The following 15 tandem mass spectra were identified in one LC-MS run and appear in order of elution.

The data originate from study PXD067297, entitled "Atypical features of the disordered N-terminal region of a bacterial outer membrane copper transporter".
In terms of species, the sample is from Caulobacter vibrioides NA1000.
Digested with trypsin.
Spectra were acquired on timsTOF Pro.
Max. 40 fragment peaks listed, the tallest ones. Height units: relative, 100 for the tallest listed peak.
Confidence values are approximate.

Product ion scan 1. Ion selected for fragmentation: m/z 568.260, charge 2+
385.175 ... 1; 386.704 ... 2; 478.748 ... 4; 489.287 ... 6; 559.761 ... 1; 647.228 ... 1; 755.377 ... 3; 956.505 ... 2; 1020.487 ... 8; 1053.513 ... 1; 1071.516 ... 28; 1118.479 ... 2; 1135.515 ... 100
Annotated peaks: y7 2+ (386.704) | y4 (489.287) | b6 (647.228) | y7-NH3 (755.377) | y9 (1020.487) | parent (1135.515)
Interpretation: DM[+15.9949]TPADTGRR 0.90

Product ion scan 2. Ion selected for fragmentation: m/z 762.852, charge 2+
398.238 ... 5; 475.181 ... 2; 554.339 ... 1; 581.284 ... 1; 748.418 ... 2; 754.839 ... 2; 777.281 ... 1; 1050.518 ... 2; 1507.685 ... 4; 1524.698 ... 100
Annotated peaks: y4 (398.238) | b4 (475.181) | y5 (554.339) | y11-H2O 2+ (581.284) | y7 (748.418) | b7 (777.281) | y10 (1050.518) | parent (1524.698)
Interpretation: [-17.0265]-QYAEGNMGHRPGPK 0.90

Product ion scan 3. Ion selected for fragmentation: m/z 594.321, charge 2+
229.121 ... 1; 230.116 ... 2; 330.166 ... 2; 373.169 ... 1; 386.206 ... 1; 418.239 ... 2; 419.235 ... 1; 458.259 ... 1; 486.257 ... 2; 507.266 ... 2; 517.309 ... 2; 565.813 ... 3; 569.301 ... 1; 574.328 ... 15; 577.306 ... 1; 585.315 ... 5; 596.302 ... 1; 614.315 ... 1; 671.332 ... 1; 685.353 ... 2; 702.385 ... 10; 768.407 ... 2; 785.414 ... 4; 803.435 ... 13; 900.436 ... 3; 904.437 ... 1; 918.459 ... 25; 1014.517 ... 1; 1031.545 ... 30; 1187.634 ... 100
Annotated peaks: int(LDT) (330.166) | y3 (418.239) | a5 (458.259) | b5 (486.257) | b10 2+ (507.266) | y4 (517.309) | y10 2+ (565.813) | y5 (574.328) | parent-H2O 2+ (585.315) | b6-H2O (596.302) | b6 (614.315) | b7 (671.332) | y6-NH3 (685.353) | y6 (702.385) | y7-H2O (785.414) | y7 (803.435) | y8-H2O (900.436) | y8 (918.459) | y9-NH3 (1014.517) | y9 (1031.545) | parent (1187.634)
Interpretation: GVLDTQGVKDR 0.99

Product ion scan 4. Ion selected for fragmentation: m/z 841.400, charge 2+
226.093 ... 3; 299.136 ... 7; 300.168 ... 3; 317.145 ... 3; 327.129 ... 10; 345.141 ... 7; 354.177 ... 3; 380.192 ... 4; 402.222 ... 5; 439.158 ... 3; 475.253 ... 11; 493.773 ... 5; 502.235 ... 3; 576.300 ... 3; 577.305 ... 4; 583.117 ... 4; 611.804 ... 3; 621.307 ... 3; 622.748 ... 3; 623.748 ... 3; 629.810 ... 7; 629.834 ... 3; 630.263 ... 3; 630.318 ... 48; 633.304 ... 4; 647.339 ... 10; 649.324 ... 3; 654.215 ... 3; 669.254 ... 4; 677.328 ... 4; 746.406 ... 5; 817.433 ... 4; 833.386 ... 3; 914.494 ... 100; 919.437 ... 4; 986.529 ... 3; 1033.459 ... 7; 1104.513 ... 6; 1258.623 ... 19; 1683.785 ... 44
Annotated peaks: b6 (649.324) | y5 (677.328) | y7 (919.437) | y8 (1033.459) | y9 (1104.513)
Interpretation: GKTQYANQNEFEPR 0.90

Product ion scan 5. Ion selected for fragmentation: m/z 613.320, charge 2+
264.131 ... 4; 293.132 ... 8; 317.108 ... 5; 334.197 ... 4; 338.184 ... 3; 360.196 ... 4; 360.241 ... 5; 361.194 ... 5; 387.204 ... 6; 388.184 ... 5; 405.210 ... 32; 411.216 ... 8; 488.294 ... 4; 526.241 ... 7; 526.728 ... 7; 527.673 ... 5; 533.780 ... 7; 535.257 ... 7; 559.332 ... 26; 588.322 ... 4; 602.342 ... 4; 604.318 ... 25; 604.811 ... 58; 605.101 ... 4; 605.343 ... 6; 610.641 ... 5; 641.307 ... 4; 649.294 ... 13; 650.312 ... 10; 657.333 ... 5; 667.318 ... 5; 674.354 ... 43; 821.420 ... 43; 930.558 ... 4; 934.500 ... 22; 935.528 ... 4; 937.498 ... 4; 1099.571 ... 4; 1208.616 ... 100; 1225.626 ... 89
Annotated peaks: a2 (264.131) | y3 (360.241) | b3-H2O (387.204) | b3-NH3 (388.184) | b3 (405.210) | y7 2+ (411.216) | y4 (488.294) | b4-NH3 (535.257) | y5 (559.332) | parent-H2O 2+ (604.318) | parent-NH3 2+ (604.811) | b5-H2O (649.294) | y6-NH3 (657.333) | b5 (667.318) | y6 (674.354) | y7 (821.420) | y8 (934.500) | parent (1225.626)
Interpretation: QYIFDAQGKR 0.99

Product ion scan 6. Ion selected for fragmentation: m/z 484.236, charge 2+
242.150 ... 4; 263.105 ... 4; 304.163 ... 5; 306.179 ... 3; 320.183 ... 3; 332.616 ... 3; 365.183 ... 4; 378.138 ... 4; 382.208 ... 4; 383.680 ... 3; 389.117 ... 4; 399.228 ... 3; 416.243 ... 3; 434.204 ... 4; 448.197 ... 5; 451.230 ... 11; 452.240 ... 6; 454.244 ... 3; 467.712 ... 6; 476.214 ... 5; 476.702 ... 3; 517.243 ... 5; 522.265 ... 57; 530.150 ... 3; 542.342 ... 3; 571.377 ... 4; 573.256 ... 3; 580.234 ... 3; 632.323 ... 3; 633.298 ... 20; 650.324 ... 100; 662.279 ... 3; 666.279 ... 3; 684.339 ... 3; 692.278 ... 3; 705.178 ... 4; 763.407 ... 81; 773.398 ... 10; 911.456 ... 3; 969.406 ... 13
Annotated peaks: int(IQ) (242.150) | y2 (304.163) | y6 2+ (382.208) | y3-NH3 (434.204) | y3 (451.230) | parent-CH4SO 2+ (452.240) | int(QAFE) (476.214) | b5 (517.243) | y4 (522.265) | y5-NH3 (633.298) | y5 (650.324) | y6 (763.407)
Interpretation: GM[+15.9949]IQAFER 0.99

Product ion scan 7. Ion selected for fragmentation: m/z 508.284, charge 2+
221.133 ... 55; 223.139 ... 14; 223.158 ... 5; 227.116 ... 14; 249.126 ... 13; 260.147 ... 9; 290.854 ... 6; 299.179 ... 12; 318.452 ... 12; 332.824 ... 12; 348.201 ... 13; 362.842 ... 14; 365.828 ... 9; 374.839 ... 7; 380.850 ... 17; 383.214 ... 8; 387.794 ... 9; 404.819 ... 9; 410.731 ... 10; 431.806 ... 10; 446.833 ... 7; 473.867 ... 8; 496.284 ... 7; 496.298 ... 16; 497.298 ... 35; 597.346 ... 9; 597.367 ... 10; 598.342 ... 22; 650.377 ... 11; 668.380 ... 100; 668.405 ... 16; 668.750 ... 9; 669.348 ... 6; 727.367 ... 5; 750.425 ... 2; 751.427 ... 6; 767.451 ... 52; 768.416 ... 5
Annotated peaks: b2 (249.126) | y5 2+ (299.179) | y3 (383.214) | y4 (496.298) | y5 (597.346) | y6-H2O (650.377) | y6 (668.380) | y7-NH3 (750.425) | y7 (767.451)
Interpretation: TFVATIHAR 0.99

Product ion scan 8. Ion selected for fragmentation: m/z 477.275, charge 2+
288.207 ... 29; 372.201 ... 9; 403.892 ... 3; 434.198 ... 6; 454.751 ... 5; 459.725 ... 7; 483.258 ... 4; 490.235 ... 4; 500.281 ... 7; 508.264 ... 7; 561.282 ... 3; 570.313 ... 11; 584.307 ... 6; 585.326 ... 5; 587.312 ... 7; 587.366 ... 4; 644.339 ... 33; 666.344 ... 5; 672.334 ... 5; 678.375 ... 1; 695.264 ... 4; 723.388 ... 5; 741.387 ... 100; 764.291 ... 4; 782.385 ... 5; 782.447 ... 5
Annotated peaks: y4-NH3 (483.258) | y4 (500.281) | y5 (587.312) | y6 (644.339) | b7 (666.344) | y7 (741.387)
Interpretation: VLPGSPDLR 0.99

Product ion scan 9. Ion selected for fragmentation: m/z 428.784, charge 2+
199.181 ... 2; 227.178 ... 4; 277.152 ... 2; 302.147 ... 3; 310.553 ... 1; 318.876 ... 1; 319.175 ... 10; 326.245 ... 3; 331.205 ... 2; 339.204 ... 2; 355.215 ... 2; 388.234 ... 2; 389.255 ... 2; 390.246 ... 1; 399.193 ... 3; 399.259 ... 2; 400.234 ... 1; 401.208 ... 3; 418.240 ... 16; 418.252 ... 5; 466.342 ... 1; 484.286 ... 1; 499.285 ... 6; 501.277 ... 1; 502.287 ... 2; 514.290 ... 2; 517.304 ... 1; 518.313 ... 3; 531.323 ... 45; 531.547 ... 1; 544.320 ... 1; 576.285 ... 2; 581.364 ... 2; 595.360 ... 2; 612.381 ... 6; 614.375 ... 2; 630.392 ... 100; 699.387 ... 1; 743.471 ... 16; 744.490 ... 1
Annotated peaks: a2 (199.181) | b2 (227.178) | y3-NH3 (302.147) | y3 (319.175) | b3 (326.245) | int(VLVS) (399.259) | y4-H2O (400.234) | y4-NH3 (401.208) | y4 (418.240) | y5-NH3 (514.290) | y5 (531.323) | y6-H2O (612.381) | y6 (630.392) | y7 (743.471)
Interpretation: IIVLVSGR 0.99

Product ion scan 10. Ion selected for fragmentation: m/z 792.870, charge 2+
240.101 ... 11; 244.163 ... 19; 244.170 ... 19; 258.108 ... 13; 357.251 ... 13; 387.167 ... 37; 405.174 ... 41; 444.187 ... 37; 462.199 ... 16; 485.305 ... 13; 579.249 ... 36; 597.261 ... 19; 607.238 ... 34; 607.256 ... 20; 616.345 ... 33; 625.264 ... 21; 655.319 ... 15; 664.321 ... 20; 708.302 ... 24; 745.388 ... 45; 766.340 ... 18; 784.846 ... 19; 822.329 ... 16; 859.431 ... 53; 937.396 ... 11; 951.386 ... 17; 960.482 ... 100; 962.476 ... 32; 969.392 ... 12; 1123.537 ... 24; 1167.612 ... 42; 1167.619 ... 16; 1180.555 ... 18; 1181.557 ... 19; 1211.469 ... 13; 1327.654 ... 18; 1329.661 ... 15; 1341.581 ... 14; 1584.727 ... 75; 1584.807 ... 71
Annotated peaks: b2-H2O (240.101) | y2 (244.163) | b2 (258.108) | y3 (357.251) | b3-H2O (387.167) | b3 (405.174) | b4-H2O (444.187) | b4 (462.199) | y4 (485.305) | a5 (597.261) | b5-H2O (607.256) | y5 (616.345) | b5 (625.264) | y11-H2O 2+ (655.319) | y11 2+ (664.321) | b6-H2O (708.302) | y6 (745.388) | b7-H2O (822.329) | y7 (859.431) | b8-H2O (951.386) | y8 (960.482) | b8 (969.392) | y9 (1123.537) | y10 (1180.555) | y10 13C (1181.557) | b10-NH3 (1211.469) | y11 (1327.654) | b11 (1341.581) | parent (1584.727)
Interpretation: EQFGYTNEMQIPK 0.99

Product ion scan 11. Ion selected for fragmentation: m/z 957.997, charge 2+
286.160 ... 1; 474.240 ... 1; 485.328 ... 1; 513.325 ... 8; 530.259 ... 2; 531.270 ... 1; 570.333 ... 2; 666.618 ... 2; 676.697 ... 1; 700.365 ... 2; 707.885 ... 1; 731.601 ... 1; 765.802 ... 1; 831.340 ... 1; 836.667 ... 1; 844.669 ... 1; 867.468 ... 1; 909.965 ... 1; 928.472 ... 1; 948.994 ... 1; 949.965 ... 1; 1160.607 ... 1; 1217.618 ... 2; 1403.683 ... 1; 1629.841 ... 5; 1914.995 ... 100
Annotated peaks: b2 (286.160) | b4 (513.325) | y4 (530.259) | b5 (570.333) | parent-H2O 2+ (948.994) | y15 (1629.841) | parent (1914.995)
Interpretation: VWKVGEGNLTTTVGYYK 0.90

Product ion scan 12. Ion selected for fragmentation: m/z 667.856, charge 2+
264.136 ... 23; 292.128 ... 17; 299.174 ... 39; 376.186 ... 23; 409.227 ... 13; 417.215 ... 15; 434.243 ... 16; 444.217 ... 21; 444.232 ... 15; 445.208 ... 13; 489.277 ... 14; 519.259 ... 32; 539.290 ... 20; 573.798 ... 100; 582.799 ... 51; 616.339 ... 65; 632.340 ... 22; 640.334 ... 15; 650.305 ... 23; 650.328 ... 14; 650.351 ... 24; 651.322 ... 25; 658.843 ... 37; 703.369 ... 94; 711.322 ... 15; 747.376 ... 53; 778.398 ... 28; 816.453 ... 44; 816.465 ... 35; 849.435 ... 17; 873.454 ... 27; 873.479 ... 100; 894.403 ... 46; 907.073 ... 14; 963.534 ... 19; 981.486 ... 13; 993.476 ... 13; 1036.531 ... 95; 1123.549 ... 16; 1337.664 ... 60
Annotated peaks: int(QY-CO) (264.136) | int(QY) (292.128) | b3 (299.174) | b4-H2O (444.217) | b4-NH3 (445.208) | b5 (519.259) | y11-H2O 2+ (573.798) | y11 2+ (582.799) | y6 (616.339) | b6 (632.340) | parent-H2O 2+ (658.843) | y7 (703.369) | y8 (816.453) | y9 (873.479) | y10 (1036.531)
Interpretation: GIQYGLSGVDGIR 0.99

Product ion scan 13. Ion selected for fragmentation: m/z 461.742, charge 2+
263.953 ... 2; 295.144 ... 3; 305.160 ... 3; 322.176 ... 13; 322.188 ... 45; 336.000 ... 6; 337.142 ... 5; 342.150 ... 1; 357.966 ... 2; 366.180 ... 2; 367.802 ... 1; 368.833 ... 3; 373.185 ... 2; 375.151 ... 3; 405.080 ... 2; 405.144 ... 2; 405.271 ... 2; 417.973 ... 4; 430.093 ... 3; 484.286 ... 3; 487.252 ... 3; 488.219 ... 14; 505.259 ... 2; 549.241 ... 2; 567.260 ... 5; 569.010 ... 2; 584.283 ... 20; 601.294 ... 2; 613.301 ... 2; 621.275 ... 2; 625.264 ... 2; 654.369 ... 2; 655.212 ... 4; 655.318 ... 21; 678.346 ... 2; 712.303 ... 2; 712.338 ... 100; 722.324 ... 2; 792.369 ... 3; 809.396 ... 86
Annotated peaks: y2-NH3 (305.160) | y2 (322.188) | int(PGAF) (373.185) | y4-NH3 (567.260) | y4 (584.283) | b6 (601.294) | y5 (655.318) | y6 (712.338) | y7-NH3 (792.369) | y7 (809.396)
Interpretation: IPGAFDFR 0.99

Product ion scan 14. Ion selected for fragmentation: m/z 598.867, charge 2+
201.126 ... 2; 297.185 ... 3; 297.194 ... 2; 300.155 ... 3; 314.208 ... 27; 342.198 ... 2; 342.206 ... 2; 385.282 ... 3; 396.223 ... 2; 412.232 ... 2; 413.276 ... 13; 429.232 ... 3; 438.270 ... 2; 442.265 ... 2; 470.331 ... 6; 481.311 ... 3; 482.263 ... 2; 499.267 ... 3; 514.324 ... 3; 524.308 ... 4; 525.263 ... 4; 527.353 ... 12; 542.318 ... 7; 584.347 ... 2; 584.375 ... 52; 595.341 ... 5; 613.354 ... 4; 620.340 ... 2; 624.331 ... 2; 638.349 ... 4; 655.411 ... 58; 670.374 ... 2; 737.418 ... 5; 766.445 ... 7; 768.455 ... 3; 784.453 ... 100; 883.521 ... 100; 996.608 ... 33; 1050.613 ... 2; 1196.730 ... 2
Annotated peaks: b2 (201.126) | int(VEA) (300.155) | b3 (314.208) | a4 (385.282) | b4 (413.276) | y9 2+ (442.265) | y4 (470.331) | a5 (514.324) | b5-H2O (524.308) | y5 (527.353) | b5 (542.318) | y6 (584.375) | b6-H2O (595.341) | b6 (613.354) | y7 (655.411) | b7 (670.374) | y8-H2O (766.445) | y8 (784.453) | y9 (883.521) | y10 (996.608) | b11 (1050.613)
Interpretation: SLIVEAGGPIIK 0.99

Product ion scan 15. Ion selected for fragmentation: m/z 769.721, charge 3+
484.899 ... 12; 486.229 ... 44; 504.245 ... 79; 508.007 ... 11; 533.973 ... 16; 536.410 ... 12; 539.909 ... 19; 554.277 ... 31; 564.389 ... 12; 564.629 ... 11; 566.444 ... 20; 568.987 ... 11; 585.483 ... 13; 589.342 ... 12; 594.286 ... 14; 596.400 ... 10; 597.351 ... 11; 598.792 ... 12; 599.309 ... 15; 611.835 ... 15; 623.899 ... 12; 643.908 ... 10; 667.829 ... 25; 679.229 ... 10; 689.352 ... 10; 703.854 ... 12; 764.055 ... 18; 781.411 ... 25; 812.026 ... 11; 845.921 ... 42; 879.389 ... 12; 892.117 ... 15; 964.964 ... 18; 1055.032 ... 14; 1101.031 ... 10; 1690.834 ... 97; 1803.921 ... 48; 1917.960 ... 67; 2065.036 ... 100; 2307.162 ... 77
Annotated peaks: b4-H2O (486.229) | b4 (504.245) | b5-H2O (599.309) | y13 2+ (667.829) | parent-NH3 3+ (764.055) | y16 2+ (845.921) | y9 (879.389) | y16 (1690.834) | y17 (1803.921) | y18 (1917.960) | y19 (2065.036) | parent (2307.162)
Interpretation: EIFNLEQVEVVKGPDSAYGGR 0.90